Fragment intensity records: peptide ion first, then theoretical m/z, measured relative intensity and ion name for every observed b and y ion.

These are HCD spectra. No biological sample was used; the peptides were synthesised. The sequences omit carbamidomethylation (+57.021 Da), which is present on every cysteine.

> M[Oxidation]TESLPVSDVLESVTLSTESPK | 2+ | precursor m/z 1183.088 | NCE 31
m/z=244.17; i=7; annotation=y2+
m/z=249.09; i=47; annotation=b2+
m/z=331.20; i=6; annotation=y3+
m/z=378.13; i=25; annotation=b3+
m/z=465.16; i=18; annotation=b4+
m/z=561.29; i=4; annotation=y5+
m/z=578.25; i=6; annotation=b5+
m/z=648.32; i=15; annotation=y6+
m/z=761.40; i=7; annotation=y7+
m/z=862.45; i=17; annotation=y8+
m/z=894.47; i=7; annotation=y17++
m/z=961.52; i=5; annotation=y9+
m/z=1048.55; i=12; annotation=y10+
m/z=1177.59; i=17; annotation=y11+
m/z=1290.68; i=17; annotation=y12+
m/z=1389.75; i=10; annotation=y13+
m/z=1504.77; i=8; annotation=y14+
m/z=1591.81; i=23; annotation=y15+
m/z=1787.93; i=100; annotation=y17+

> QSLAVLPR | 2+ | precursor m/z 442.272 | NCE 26
m/z=175.12; i=8; annotation=y1+
m/z=216.10; i=15; annotation=b2+
m/z=242.67; i=1; annotation=y4++
m/z=272.17; i=35; annotation=y2+
m/z=278.18; i=1; annotation=y5++
m/z=329.18; i=8; annotation=b3+
m/z=334.73; i=3; annotation=y6++
m/z=385.26; i=94; annotation=y3+
m/z=400.22; i=3; annotation=b4+
m/z=484.32; i=87; annotation=y4+
m/z=499.29; i=1; annotation=b5+
m/z=555.36; i=100; annotation=y5+
m/z=668.45; i=57; annotation=y6+
m/z=755.48; i=19; annotation=y7+

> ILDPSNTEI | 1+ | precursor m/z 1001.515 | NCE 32
m/z=227.18; i=18; annotation=b2+
m/z=342.20; i=56; annotation=b3+
m/z=660.32; i=100; annotation=y6+
m/z=741.38; i=15; annotation=b7+
m/z=870.42; i=22; annotation=b8+

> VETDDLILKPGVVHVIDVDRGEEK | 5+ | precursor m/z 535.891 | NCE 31
m/z=147.11; i=14; annotation=y1+
m/z=203.10; i=6; annotation=y3++
m/z=229.12; i=49; annotation=b2+
m/z=276.16; i=12; annotation=y2+
m/z=309.66; i=8; annotation=y5++
m/z=416.71; i=15; annotation=y7++
m/z=432.89; i=15; annotation=y11+++
m/z=445.19; i=13; annotation=b4+
m/z=465.91; i=6; annotation=y12+++
m/z=530.77; i=12; annotation=y9++
m/z=550.29; i=51; annotation=y15+++
m/z=580.30; i=23; annotation=y10++
m/z=592.99; i=28; annotation=y16+++
m/z=630.69; i=12; annotation=y17+++
m/z=648.83; i=25; annotation=y11++
m/z=668.38; i=29; annotation=y18+++
m/z=698.36; i=11; annotation=y12++
m/z=706.08; i=18; annotation=y19+++
m/z=733.35; i=5; annotation=y6+
m/z=738.74; i=5; annotation=b20+++
m/z=744.42; i=27; annotation=y20+++
m/z=776.41; i=12; annotation=y14++
m/z=782.76; i=14; annotation=y21+++
m/z=816.44; i=9; annotation=y22+++
m/z=824.94; i=100; annotation=y15++
m/z=888.98; i=11; annotation=y16++
m/z=945.53; i=10; annotation=y17++
m/z=947.44; i=6; annotation=y8+
m/z=1060.53; i=10; annotation=y9+
m/z=1159.60; i=6; annotation=y10+

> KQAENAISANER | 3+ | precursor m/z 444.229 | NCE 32
m/z=175.12; i=10; annotation=y1+
m/z=245.12; i=1; annotation=y4++
m/z=257.16; i=1; annotation=b2+
m/z=286.15; i=2; annotation=b5++
m/z=288.64; i=1; annotation=y5++
m/z=304.16; i=2; annotation=y2+
m/z=321.66; i=2; annotation=b6++
m/z=328.20; i=2; annotation=b3+
m/z=418.20; i=11; annotation=y3+
m/z=421.72; i=1; annotation=b8++
m/z=457.24; i=4; annotation=b4+
m/z=489.24; i=13; annotation=y4+
m/z=514.26; i=1; annotation=b10++
m/z=571.28; i=15; annotation=b5+
m/z=576.27; i=100; annotation=y5+
m/z=601.79; i=1; annotation=y11++
m/z=642.32; i=35; annotation=b6+
m/z=689.36; i=7; annotation=y6+
m/z=755.40; i=2; annotation=b7+
m/z=760.39; i=1; annotation=y7+

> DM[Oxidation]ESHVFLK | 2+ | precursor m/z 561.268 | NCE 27
m/z=147.11; i=79; annotation=y1+
m/z=260.20; i=41; annotation=y2+
m/z=263.07; i=57; annotation=b2+
m/z=358.14; i=3; annotation=b6++
m/z=365.72; i=3; annotation=y6++
m/z=392.11; i=18; annotation=b3+
m/z=407.27; i=57; annotation=y3+
m/z=430.24; i=10; annotation=y7++
m/z=431.67; i=4; annotation=b7++
m/z=479.14; i=8; annotation=b4+
m/z=488.22; i=2; annotation=b8++
m/z=503.75; i=66; annotation=y8++
m/z=506.33; i=27; annotation=y4+
m/z=616.20; i=23; annotation=b5+
m/z=643.39; i=31; annotation=y5+
m/z=715.27; i=39; annotation=b6+
m/z=730.42; i=60; annotation=y6+
m/z=859.47; i=100; annotation=y7+
m/z=862.34; i=49; annotation=b7+
m/z=975.42; i=53; annotation=b8+

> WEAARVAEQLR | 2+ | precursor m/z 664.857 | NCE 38
m/z=175.12; i=100; annotation=y1+
m/z=288.20; i=10; annotation=y2+
m/z=316.13; i=47; annotation=b2+
m/z=387.17; i=18; annotation=b3+
m/z=416.26; i=32; annotation=y3+
m/z=436.26; i=6; annotation=y7++
m/z=457.23; i=4; annotation=b8++
m/z=458.20; i=4; annotation=b4+
m/z=471.78; i=7; annotation=y8++
m/z=507.30; i=83; annotation=y9++
m/z=521.26; i=3; annotation=b9++
m/z=545.30; i=9; annotation=y4+
m/z=571.82; i=7; annotation=y10++
m/z=614.30; i=14; annotation=b5+
m/z=616.34; i=36; annotation=y5+
m/z=713.37; i=3; annotation=b6+
m/z=715.41; i=40; annotation=y6+
m/z=784.41; i=5; annotation=b7+
m/z=913.45; i=30; annotation=b8+
m/z=1041.51; i=22; annotation=b9+
m/z=1154.60; i=7; annotation=b10+

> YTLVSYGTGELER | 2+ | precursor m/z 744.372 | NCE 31
m/z=175.12; i=7; annotation=y1+
m/z=265.12; i=15; annotation=b2+
m/z=304.16; i=1; annotation=y2+
m/z=378.20; i=7; annotation=b3+
m/z=417.25; i=4; annotation=y3+
m/z=462.72; i=1; annotation=y8++
m/z=477.27; i=2; annotation=b4+
m/z=546.29; i=2; annotation=y4+
m/z=564.30; i=1; annotation=b5+
m/z=603.31; i=8; annotation=y5+
m/z=704.36; i=6; annotation=y6+
m/z=761.38; i=34; annotation=y7+
m/z=924.44; i=31; annotation=y8+
m/z=1011.47; i=100; annotation=y9+
m/z=1110.54; i=36; annotation=y10+
m/z=1223.63; i=17; annotation=y11+
m/z=1324.67; i=3; annotation=y12+

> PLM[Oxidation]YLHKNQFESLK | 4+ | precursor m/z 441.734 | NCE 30
m/z=147.11; i=100; annotation=y1+
m/z=211.14; i=37; annotation=b2+
m/z=260.20; i=29; annotation=y2+
m/z=312.17; i=6; annotation=y5++
m/z=347.23; i=77; annotation=y3+
m/z=358.18; i=46; annotation=b3+
m/z=377.54; i=13; annotation=y9+++
m/z=381.20; i=6; annotation=b9+++
m/z=386.20; i=9; annotation=b6++
m/z=430.22; i=8; annotation=b10+++
m/z=433.22; i=14; annotation=y7++
m/z=450.24; i=7; annotation=b7++
m/z=469.59; i=7; annotation=y11+++
m/z=473.24; i=9; annotation=b11+++
m/z=476.27; i=94; annotation=y4+
m/z=497.27; i=46; annotation=y8++
m/z=502.25; i=5; annotation=b12+++
m/z=507.27; i=14; annotation=b8++
m/z=518.60; i=11; annotation=y12+++
m/z=521.24; i=39; annotation=b4+
m/z=556.29; i=44; annotation=y13+++
m/z=565.80; i=82; annotation=y9++
m/z=571.29; i=14; annotation=b9++
m/z=622.34; i=18; annotation=y10++
m/z=623.34; i=43; annotation=y5+
m/z=634.33; i=13; annotation=b5+
m/z=703.88; i=39; annotation=y11++
m/z=709.35; i=5; annotation=b11++
m/z=751.40; i=7; annotation=y6+
m/z=752.87; i=10; annotation=b12++
m/z=771.39; i=7; annotation=b6+
m/z=777.39; i=18; annotation=y12++
m/z=865.44; i=15; annotation=y7+
m/z=993.54; i=8; annotation=y8+